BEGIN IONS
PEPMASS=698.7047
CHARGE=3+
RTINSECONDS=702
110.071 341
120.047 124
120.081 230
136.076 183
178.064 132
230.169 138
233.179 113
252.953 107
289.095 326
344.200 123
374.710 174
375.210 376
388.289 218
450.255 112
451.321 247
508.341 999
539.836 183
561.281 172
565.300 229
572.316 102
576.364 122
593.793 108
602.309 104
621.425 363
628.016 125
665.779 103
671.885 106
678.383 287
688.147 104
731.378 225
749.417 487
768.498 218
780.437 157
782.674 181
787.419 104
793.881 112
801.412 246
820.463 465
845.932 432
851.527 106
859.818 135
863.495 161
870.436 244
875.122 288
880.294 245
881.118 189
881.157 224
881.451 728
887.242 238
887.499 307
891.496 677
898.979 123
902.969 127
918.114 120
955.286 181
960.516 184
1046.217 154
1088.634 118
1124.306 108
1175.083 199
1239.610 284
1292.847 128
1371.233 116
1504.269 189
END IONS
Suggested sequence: (+304.21)-EMLAAAC(+57.02)QM(+15.99)FLGK(+304.21)
Estimated confidence: confident, 99%
Other possibilities: nothing close
Calculated monoisotopic mass: 2093.0969 Da
Precursor error: -2.2 ppm
Backbone bonds with an ion: 9 of 12
Source protein: Flotillin-1 (FLOT1, O75955)
Precursor neutral mass: 2093.092 Da
Explained peaks:
451.321	y1+
508.341	y2+
621.425	y3+
768.498	y4+
602.309	y7++
565.300	b2+
678.383	b3+
749.417	b4+
820.463	b5+
891.496	b6+
851.527	y5-CH4SO+
593.793	y7-NH3++
863.495	a6+
120.081	imm. F

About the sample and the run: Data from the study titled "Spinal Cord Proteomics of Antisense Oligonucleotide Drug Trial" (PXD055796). The origin of the sample is Homo sapiens. The sample: run type: fraction series; material: spinal cord tissue; extract: high-pH reversed-phase peptide fraction; fraction: 25. Protein digestion was performed with trypsin. MS2 spectra: HCD, acquired on Orbitrap Astral.